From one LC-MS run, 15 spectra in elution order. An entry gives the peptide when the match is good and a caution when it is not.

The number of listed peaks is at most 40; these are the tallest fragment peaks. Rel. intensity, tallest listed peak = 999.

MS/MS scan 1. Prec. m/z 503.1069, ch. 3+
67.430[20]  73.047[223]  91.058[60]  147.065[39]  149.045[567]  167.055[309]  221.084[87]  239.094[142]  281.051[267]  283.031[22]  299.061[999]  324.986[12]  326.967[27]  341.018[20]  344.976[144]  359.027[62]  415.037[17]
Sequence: no confident match

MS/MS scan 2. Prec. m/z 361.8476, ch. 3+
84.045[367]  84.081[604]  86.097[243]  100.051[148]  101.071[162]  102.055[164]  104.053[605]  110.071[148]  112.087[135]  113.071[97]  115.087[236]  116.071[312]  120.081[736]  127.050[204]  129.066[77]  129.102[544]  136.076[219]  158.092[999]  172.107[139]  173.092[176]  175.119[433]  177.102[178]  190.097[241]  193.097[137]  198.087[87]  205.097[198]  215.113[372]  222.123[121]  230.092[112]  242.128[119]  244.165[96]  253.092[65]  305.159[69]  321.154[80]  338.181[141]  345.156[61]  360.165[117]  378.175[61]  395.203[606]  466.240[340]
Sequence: MKQETAGYR
Confidence: 75%
Could also be: none in contention
Annotation:
84.045[367](imm(E-H2O))  84.081[604](imm(K-NH3))  86.097[243](unassigned)  100.051[148](unassigned)  101.071[162](imm(Q))  102.055[164](imm(E))  104.053[605](imm(M))  110.071[148](unassigned)  112.087[135](imm(R-NH3))  113.071[97](unassigned)  115.087[236](unassigned)  116.071[312](unassigned)  120.081[736](unassigned)  127.050[204](unassigned)  129.066[77](unassigned)  129.102[544](unassigned)  136.076[219](imm(Y))  158.092[999](y(1)-NH3)  172.107[139](unassigned)  173.092[176](unassigned)  175.119[433](y(1))  177.102[178](unassigned)  190.097[241](unassigned)  193.097[137](unassigned)  198.087[87](unassigned)  205.097[198](unassigned)  215.113[372](unassigned)  222.123[121](unassigned)  230.092[112](unassigned)  242.128[119](b(2)-H2O)  244.165[96](unassigned)  253.092[65](unassigned)  305.159[69](unassigned)  321.154[80](y(2)-NH3)  338.181[141](y(2))  345.156[61](unassigned)  360.165[117](unassigned)  378.175[61](y(3)-NH3)  395.203[606](y(3))  466.240[340](y(4))

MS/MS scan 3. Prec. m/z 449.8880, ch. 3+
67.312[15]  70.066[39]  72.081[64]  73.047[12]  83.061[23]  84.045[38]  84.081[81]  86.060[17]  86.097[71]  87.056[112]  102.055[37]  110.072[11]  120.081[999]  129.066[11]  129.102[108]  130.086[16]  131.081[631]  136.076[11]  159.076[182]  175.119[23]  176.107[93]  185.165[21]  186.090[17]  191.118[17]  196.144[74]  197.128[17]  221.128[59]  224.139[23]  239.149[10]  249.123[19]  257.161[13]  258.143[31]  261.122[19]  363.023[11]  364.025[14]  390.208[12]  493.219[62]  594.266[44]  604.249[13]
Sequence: EENKNTEKNNK
Confidence: 30%
Could also be: none in contention
Annotation:
67.312[15](unassigned)  70.066[39](unassigned)  72.081[64](unassigned)  73.047[12](unassigned)  83.061[23](unassigned)  84.045[38](imm(E-H2O))  84.081[81](imm(K-NH3))  86.060[17](unassigned)  86.097[71](unassigned)  87.056[112](imm(N))  102.055[37](a(1))  110.072[11](unassigned)  120.081[999](unassigned)  129.066[11](unassigned)  129.102[108](y(1)-H2O)  130.086[16](y(1)-NH3)  131.081[631](y(2)++)  136.076[11](unassigned)  159.076[182](unassigned)  175.119[23](unassigned)  176.107[93](unassigned)  185.165[21](unassigned)  186.090[17](unassigned)  191.118[17](unassigned)  196.144[74](unassigned)  197.128[17](unassigned)  221.128[59](unassigned)  224.139[23](unassigned)  239.149[10](unassigned)  249.123[19](unassigned)  257.161[13](unassigned)  258.143[31](unassigned)  261.122[19](unassigned)  363.023[11](unassigned)  364.025[14](unassigned)  390.208[12](unassigned)  493.219[62](unassigned)  594.266[44](unassigned)  604.249[13](unassigned)

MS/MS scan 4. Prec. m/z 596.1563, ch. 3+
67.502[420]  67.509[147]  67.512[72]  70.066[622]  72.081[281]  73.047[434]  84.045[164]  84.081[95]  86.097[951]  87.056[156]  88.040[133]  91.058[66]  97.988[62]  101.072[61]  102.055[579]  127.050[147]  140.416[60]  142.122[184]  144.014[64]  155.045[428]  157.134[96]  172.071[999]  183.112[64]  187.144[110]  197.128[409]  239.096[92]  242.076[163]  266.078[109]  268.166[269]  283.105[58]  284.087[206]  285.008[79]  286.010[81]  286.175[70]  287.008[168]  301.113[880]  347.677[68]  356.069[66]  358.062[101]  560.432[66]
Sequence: no peptide assigned

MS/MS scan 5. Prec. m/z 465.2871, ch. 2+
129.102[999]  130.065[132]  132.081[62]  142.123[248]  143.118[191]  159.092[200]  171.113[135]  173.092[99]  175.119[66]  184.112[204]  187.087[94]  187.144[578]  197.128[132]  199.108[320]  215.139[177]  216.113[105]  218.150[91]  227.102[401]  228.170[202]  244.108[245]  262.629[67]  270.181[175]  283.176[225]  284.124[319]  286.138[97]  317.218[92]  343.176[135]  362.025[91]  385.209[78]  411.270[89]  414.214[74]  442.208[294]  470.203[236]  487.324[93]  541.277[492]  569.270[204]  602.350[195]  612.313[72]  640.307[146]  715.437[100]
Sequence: TLLDQIVK
Confidence: 75%
Could also be: none in contention
Annotation:
129.102[999](y(1)-H2O)  130.065[132](unassigned)  132.081[62](unassigned)  142.123[248](unassigned)  143.118[191](unassigned)  159.092[200](unassigned)  171.113[135](unassigned)  173.092[99](unassigned)  175.119[66](unassigned)  184.112[204](unassigned)  187.087[94](unassigned)  187.144[578](a(2))  197.128[132](b(2)-H2O)  199.108[320](unassigned)  215.139[177](b(2))  216.113[105](unassigned)  218.150[91](unassigned)  227.102[401](unassigned)  228.170[202](y(2)-H2O)  244.108[245](unassigned)  262.629[67](unassigned)  270.181[175](unassigned)  283.176[225](unassigned)  284.124[319](unassigned)  286.138[97](unassigned)  317.218[92](unassigned)  343.176[135](unassigned)  362.025[91](unassigned)  385.209[78](unassigned)  411.270[89](unassigned)  414.214[74](unassigned)  442.208[294](unassigned)  470.203[236](unassigned)  487.324[93](y(4))  541.277[492](unassigned)  569.270[204](unassigned)  602.350[195](y(5))  612.313[72](unassigned)  640.307[146](unassigned)  715.437[100](y(6))

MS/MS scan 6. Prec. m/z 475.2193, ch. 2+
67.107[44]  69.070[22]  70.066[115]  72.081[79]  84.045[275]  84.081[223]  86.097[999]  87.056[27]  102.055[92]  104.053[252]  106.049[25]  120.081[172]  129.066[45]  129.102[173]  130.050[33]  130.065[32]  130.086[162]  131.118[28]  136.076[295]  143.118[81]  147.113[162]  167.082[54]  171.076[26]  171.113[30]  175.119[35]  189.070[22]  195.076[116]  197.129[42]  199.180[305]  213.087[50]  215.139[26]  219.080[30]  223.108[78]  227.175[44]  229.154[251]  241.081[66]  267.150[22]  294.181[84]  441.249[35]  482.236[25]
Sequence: EESYFFK
Confidence: 50%
Could also be: none in contention
Annotation:
67.107[44](unassigned)  69.070[22](unassigned)  70.066[115](unassigned)  72.081[79](unassigned)  84.045[275](imm(E-H2O))  84.081[223](imm(K-NH3))  86.097[999](unassigned)  87.056[27](unassigned)  102.055[92](a(1))  104.053[252](unassigned)  106.049[25](unassigned)  120.081[172](imm(F))  129.066[45](unassigned)  129.102[173](y(1)-H2O)  130.050[33](unassigned)  130.065[32](unassigned)  130.086[162](y(1)-NH3)  131.118[28](unassigned)  136.076[295](imm(Y))  143.118[81](unassigned)  147.113[162](y(1))  167.082[54](unassigned)  171.076[26](unassigned)  171.113[30](unassigned)  175.119[35](unassigned)  189.070[22](unassigned)  195.076[116](unassigned)  197.129[42](unassigned)  199.180[305](unassigned)  213.087[50](unassigned)  215.139[26](unassigned)  219.080[30](unassigned)  223.108[78](unassigned)  227.175[44](unassigned)  229.154[251](unassigned)  241.081[66](b(2)-H2O)  267.150[22](unassigned)  294.181[84](y(2))  441.249[35](y(3))  482.236[25](unassigned)

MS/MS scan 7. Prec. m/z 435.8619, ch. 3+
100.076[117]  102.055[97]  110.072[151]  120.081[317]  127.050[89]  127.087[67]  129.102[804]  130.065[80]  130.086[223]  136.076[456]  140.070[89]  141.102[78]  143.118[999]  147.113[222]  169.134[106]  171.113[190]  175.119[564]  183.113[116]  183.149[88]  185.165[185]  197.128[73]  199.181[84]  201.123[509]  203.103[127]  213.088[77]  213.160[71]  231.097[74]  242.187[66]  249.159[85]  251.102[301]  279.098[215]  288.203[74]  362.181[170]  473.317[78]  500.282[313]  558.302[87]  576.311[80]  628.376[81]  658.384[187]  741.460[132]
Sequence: not identified

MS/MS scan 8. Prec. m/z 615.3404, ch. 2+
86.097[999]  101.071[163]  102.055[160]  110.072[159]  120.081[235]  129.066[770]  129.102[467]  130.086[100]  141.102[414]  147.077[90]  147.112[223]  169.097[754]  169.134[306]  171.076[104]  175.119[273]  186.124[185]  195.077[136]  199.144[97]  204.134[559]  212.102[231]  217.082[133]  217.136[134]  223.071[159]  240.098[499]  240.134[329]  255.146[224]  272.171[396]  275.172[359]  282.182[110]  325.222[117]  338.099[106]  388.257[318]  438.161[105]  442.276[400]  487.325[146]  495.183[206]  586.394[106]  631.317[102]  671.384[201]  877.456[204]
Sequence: EQDTGLVVLAGK
Confidence: 98%
Could also be: none in contention
Intensity explained: 40%; Stretches of unproven order: E1-L6
Annotation:
86.097[999](imm(L/I))  101.071[163](imm(Q))  102.055[160](a(1))  110.072[159](unassigned)  120.081[235](unassigned)  129.066[770](unassigned)  129.102[467](y(1)-H2O)  130.086[100](y(1)-NH3)  141.102[414](unassigned)  147.077[90](unassigned)  147.112[223](y(1))  169.097[754](unassigned)  169.134[306](unassigned)  171.076[104](unassigned)  175.119[273](unassigned)  186.124[185](y(2)-H2O)  195.077[136](unassigned)  199.144[97](unassigned)  204.134[559](y(2))  212.102[231](unassigned)  217.082[133](unassigned)  217.136[134](unassigned)  223.071[159](unassigned)  240.098[499](b(2)-H2O)  240.134[329](unassigned)  255.146[224](unassigned)  272.171[396](unassigned)  275.172[359](y(3))  282.182[110](unassigned)  325.222[117](unassigned)  338.099[106](unassigned)  388.257[318](y(4))  438.161[105](unassigned)  442.276[400](unassigned)  487.325[146](y(5))  495.183[206](unassigned)  586.394[106](y(6))  631.317[102](unassigned)  671.384[201](unassigned)  877.456[204](unassigned)

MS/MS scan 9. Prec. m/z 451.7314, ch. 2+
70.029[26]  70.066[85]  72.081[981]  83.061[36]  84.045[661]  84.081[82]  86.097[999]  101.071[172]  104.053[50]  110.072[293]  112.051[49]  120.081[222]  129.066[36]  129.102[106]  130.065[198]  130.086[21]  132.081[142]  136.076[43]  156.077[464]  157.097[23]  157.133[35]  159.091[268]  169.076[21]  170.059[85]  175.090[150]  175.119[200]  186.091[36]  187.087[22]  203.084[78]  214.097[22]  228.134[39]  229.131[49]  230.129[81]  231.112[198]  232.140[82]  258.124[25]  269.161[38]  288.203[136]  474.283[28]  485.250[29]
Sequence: none found

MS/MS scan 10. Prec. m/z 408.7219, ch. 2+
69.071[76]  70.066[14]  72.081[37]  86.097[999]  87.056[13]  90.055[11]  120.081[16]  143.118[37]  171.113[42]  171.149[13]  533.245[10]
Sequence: none found

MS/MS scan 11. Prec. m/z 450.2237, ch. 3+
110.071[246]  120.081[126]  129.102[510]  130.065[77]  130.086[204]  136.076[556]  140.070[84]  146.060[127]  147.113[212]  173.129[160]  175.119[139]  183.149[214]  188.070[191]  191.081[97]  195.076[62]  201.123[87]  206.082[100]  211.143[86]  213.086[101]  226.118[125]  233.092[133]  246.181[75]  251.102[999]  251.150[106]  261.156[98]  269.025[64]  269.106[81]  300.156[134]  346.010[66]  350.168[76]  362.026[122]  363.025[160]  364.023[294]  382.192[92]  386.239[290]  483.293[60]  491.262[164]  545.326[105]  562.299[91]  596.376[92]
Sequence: DYETVLHMVNK
Confidence: 60%
Could also be: none in contention
Annotation:
110.071[246](imm(H))  120.081[126](unassigned)  129.102[510](y(1)-H2O)  130.065[77](unassigned)  130.086[204](y(1)-NH3)  136.076[556](imm(Y))  140.070[84](unassigned)  146.060[127](unassigned)  147.113[212](y(1))  173.129[160](unassigned)  175.119[139](unassigned)  183.149[214](unassigned)  188.070[191](unassigned)  191.081[97](unassigned)  195.076[62](unassigned)  201.123[87](unassigned)  206.082[100](unassigned)  211.143[86](unassigned)  213.086[101](unassigned)  226.118[125](unassigned)  233.092[133](unassigned)  246.181[75](unassigned)  251.102[999](a(2))  251.150[106](unassigned)  261.156[98](y(2))  269.025[64](unassigned)  269.106[81](unassigned)  300.156[134](unassigned)  346.010[66](unassigned)  350.168[76](unassigned)  362.026[122](unassigned)  363.025[160](unassigned)  364.023[294](unassigned)  382.192[92](int. LHM)  386.239[290](unassigned)  483.293[60](unassigned)  491.262[164](y(4))  545.326[105](unassigned)  562.299[91](unassigned)  596.376[92](unassigned)
Probable co-eluting peptide: KVSAPLPLGELVK [z=3] - y(2) 246.181, b(4) 386.239, b(5) 483.293, y(5) 545.326, b(6) 596.376

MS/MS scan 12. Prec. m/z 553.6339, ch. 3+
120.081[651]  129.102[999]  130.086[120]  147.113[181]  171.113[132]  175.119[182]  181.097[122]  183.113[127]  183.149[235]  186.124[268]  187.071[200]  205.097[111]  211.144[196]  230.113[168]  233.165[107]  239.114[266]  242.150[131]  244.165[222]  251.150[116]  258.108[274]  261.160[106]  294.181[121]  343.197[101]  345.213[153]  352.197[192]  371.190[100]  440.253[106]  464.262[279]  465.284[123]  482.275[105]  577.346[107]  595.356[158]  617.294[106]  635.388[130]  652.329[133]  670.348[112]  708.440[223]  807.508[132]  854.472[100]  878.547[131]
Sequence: LPITQLQFTNNNQK
Confidence: 60%
Could also be: none in contention
Annotation:
120.081[651](imm(F))  129.102[999](y(1)-H2O)  130.086[120](y(1)-NH3)  147.113[181](y(1))  171.113[132](unassigned)  175.119[182](unassigned)  181.097[122](unassigned)  183.113[127](unassigned)  183.149[235](a(2))  186.124[268](unassigned)  187.071[200](unassigned)  205.097[111](unassigned)  211.144[196](b(2))  230.113[168](unassigned)  233.165[107](unassigned)  239.114[266](unassigned)  242.150[131](unassigned)  244.165[222](unassigned)  251.150[116](unassigned)  258.108[274](unassigned)  261.160[106](unassigned)  294.181[121](unassigned)  343.197[101](unassigned)  345.213[153](unassigned)  352.197[192](unassigned)  371.190[100](unassigned)  440.253[106](unassigned)  464.262[279](unassigned)  465.284[123](unassigned)  482.275[105](unassigned)  577.346[107](unassigned)  595.356[158](unassigned)  617.294[106](y(5))  635.388[130](unassigned)  652.329[133](unassigned)  670.348[112](unassigned)  708.440[223](unassigned)  807.508[132](unassigned)  854.472[100](unassigned)  878.547[131](unassigned)
Probable co-eluting peptide: GKQVGEALAVLLHTPK [z=3] - b(2) 186.124, y(2) 244.165, y(3) 345.213, y(4) 482.275, y(5) 595.356, b(7) 670.348, y(6) 708.440, y(7) 807.508, b(9) 854.472, y(8) 878.547

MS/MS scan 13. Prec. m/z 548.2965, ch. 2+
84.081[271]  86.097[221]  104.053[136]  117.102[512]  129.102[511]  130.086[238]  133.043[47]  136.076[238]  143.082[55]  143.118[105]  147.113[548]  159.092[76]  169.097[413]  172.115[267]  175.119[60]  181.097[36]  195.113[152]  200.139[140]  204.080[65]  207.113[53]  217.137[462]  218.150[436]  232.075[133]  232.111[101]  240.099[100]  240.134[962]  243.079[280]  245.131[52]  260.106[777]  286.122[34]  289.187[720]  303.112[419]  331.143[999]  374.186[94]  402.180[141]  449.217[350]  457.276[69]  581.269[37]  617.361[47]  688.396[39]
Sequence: MIYALESLR
Confidence: 60%
Could also be: none in contention
Annotation:
84.081[271](unassigned)  86.097[221](imm(L/I))  104.053[136](imm(M))  117.102[512](unassigned)  129.102[511](unassigned)  130.086[238](unassigned)  133.043[47](unassigned)  136.076[238](imm(Y))  143.082[55](unassigned)  143.118[105](unassigned)  147.113[548](unassigned)  159.092[76](unassigned)  169.097[413](unassigned)  172.115[267](unassigned)  175.119[60](y(1))  181.097[36](unassigned)  195.113[152](unassigned)  200.139[140](unassigned)  204.080[65](unassigned)  207.113[53](unassigned)  217.137[462](a(2))  218.150[436](unassigned)  232.075[133](unassigned)  232.111[101](unassigned)  240.099[100](unassigned)  240.134[962](unassigned)  243.079[280](unassigned)  245.131[52](b(2))  260.106[777](unassigned)  286.122[34](unassigned)  289.187[720](unassigned)  303.112[419](unassigned)  331.143[999](unassigned)  374.186[94](unassigned)  402.180[141](unassigned)  449.217[350](unassigned)  457.276[69](unassigned)  581.269[37](unassigned)  617.361[47](y(5))  688.396[39](y(6))

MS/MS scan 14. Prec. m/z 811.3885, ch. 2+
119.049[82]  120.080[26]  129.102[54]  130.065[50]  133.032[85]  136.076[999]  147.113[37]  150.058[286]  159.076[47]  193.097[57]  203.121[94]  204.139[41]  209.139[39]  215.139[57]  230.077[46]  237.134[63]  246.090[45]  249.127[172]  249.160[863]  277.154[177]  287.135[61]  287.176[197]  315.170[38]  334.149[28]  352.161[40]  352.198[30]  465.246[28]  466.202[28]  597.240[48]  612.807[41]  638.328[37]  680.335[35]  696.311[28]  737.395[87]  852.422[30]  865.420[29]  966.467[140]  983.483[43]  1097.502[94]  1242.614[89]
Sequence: YITGQTIHVDGGMVM
Confidence: 65%
Could also be: none in contention
Annotation:
119.049[82](unassigned)  120.080[26](unassigned)  129.102[54](unassigned)  130.065[50](unassigned)  133.032[85](unassigned)  136.076[999](imm(Y))  147.113[37](unassigned)  150.058[286](y(1))  159.076[47](int. TG)  193.097[57](unassigned)  203.121[94](unassigned)  204.139[41](unassigned)  209.139[39](int. HV-CO)  215.139[57](int. IT)  230.077[46](int. DGG)  237.134[63](int. HV)  246.090[45](int. GGM)  249.127[172](y(2))  249.160[863](a(2))  277.154[177](b(2))  287.135[61](int. TGQ)  287.176[197](unassigned)  315.170[38](unassigned)  334.149[28](unassigned)  352.161[40](int. HVD)  352.198[30](int. TIH)  465.246[28](int. IHVD)  466.202[28](unassigned)  597.240[48](unassigned)  612.807[41](b(12)-H2O++)  638.328[37](unassigned)  680.335[35](unassigned)  696.311[28](unassigned)  737.395[87](unassigned)  852.422[30](unassigned)  865.420[29](unassigned)  966.467[140](unassigned)  983.483[43](unassigned)  1097.502[94](unassigned)  1242.614[89](b(12))

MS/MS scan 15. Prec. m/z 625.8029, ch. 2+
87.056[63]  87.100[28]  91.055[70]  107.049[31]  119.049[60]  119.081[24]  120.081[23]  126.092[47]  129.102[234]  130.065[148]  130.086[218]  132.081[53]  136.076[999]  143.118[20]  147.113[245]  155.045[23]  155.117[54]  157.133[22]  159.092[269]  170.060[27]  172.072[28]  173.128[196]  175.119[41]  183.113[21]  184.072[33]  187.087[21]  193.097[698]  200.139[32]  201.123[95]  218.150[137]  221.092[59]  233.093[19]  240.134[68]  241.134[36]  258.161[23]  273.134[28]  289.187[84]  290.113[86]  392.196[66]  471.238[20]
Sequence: no peptide assigned

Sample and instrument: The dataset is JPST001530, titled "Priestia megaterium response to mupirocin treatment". Organism: Priestia megaterium NBRC 15308 = ATCC 14581. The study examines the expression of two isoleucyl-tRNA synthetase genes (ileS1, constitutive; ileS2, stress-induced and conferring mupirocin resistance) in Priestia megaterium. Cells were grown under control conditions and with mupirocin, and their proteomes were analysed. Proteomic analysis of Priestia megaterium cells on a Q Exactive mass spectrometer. Conditions of this sample: strain: NBRC 15308 (ATCC 14581). enzyme=trypsin. For these measurements the instrument was Q Exactive.